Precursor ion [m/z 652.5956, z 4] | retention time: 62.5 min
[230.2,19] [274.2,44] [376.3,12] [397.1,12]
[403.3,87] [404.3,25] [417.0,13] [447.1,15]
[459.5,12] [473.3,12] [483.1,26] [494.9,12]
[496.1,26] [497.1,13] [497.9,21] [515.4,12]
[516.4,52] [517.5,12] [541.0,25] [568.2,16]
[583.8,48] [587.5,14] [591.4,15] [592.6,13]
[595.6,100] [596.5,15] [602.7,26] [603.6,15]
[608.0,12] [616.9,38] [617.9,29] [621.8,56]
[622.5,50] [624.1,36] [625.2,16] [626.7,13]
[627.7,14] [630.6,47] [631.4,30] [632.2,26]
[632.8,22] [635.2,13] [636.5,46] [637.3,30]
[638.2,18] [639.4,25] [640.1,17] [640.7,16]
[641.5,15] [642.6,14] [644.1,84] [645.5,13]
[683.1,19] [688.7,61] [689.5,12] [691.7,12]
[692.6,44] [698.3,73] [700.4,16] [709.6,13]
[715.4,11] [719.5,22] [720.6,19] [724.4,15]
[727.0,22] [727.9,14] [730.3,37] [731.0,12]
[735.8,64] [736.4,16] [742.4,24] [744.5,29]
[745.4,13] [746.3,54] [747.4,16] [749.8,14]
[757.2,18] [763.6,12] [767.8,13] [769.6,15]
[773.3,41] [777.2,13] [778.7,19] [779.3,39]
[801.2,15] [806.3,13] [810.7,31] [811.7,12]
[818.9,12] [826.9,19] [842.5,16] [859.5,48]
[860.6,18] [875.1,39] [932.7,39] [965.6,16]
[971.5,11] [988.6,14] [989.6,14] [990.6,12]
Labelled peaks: 274.2 [y2], 403.3 [y3], 516.4 [y4], 744.5 [y6], 859.5 [y7], 988.6 [y8], 616.9 [y10++], 591.4 [b6], 719.5 [b7], 595.6 [b9++], 624.1 [b10++], 688.7 [b11++], 746.3 [b12++], 810.7 [b13++], 875.1 [b14++], 583.8 [b14+++], 932.7 [b15++], 698.3 [b17+++], 735.8 [b18+++], 971.5 [y8-NH3], 630.6 [y14+++ or y5], 404.3 [y3 isotope], 517.5 [y4 isotope], 745.4 [y6 isotope], 860.6 [y7 isotope]
Proposed sequence: LAHLGVQIK[TMT6plex]GEDEEDNNLEVR, 99%
Mods: a TMT 6/10/11-plex tag on K9
Calculated mass: 2606.3503 Da
Intensity explained: 40%
Organism: Mus musculus
Precursor neutral mass: 2606.353 Da
Order not shown by the fragments: L1-V6, I8-K9, V20-R21

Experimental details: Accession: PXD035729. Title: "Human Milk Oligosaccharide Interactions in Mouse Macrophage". Sample origin: Mus musculus. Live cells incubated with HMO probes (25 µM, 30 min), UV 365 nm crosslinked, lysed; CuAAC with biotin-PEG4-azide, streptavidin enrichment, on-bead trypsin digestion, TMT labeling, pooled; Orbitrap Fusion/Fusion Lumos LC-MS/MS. The proteins underwent trypsin digestion. Peptides were fragmented with CID. The fragment scans are low resolution (about ±0.5 m/z).